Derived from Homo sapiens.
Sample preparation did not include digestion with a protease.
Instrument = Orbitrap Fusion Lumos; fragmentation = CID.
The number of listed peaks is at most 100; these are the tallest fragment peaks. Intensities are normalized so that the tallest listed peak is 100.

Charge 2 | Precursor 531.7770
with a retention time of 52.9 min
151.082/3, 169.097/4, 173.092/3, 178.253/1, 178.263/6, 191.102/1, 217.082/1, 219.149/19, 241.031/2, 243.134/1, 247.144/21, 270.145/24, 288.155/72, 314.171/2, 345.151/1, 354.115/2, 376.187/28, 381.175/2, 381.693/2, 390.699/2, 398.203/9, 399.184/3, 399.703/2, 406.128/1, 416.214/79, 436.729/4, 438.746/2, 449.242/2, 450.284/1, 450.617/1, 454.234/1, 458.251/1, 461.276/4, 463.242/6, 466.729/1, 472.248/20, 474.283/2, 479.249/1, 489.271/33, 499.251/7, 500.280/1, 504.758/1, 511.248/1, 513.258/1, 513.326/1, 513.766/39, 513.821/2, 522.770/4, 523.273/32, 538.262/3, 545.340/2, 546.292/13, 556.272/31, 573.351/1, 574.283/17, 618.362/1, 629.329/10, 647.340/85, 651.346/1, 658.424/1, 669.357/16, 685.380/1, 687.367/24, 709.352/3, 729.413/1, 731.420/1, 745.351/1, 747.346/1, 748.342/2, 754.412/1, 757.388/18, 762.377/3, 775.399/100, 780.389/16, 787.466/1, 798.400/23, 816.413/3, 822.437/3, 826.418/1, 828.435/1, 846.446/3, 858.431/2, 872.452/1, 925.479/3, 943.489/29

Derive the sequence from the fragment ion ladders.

Since the precursor at m/z 531.7770 has charge 2+, its neutral mass is 1061.539 Da.

From the C-terminus, the y series, with water plus one proton (19.018) as its origin:
y2 191.102: +172.084 = maybe A + T; order not shown
y3 288.155: +97.053 = P
y4 416.214: +128.059 = Q
y6 574.283: +158.069 = maybe A + S, or G + T; order not shown
y7 687.367: +113.084 = L/I
y8 816.413: +129.046 = E
Whole peptide (MH+) minus the last y ion: 246.13 = maybe F + V; order not shown

b fragments, read from the N-terminus, starting with one proton (1.007):
b2 247.144: +246.137 = maybe F + V; order not shown
b3 376.187: +129.043 = E
b4 489.271: +113.084 = L/I
b5 546.292: +57.021 = G
b6 647.340: +101.048 = T
b7 775.399: +128.059 = Q
b8 872.452: +97.053 = P
b9 943.489: +71.037 = A
Delta mass, final b ion to full peptide (MH+ minus water): 101.05 = T

Partial sequence: {246.137}ELGTQPAT. Any L could be I.

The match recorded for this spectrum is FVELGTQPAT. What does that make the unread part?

246.137 Da is FV, whose residues add up to 246.137.
Whole peptide: calculated 1061.539 Da, measured 1061.539.

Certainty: very high
Identified fragments:
y2 191.102
y3 288.155
y4 416.214
y6 574.283
y7 687.367
y8 816.413
b2 247.144
b3 376.187
b4 489.271
b5 546.292
b6 647.340
b7 775.399
b8 872.452
b9 943.489
y2-H2O 173.092
y3-H2O 270.145
y4-H2O 398.203
y4-NH3 399.184
y5-H2O 499.251
y6-H2O 556.272
y7-H2O 669.357
y8-H2O 798.400
b6-H2O 629.329
b7-H2O 757.388
b9-H2O 925.479
a2 219.149
a4 461.276
parent-H2O(2+) 522.770
int. PA 169.097
int. EL 243.134